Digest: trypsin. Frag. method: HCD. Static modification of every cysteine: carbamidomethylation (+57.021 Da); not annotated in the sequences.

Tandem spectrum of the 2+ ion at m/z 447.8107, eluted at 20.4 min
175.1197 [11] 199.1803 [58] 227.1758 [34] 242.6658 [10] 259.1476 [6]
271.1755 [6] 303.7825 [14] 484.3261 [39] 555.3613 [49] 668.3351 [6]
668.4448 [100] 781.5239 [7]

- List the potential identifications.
  LLIAPVLR - 0.99

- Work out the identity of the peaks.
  [(175.1197, "y1+"), (484.3261, "y4+"), (242.6658, "y4++"), (555.3613, "y5+"), (668.4448, "y6+"), (781.5239, "y7+"), (227.1758, "b2+"), (271.1755, "y2-NH3+"), (199.1803, "a2+")]

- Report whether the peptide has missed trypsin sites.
  None were missed.

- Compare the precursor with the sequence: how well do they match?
  Calculated m/z: 447.8104; error: +0.7 ppm.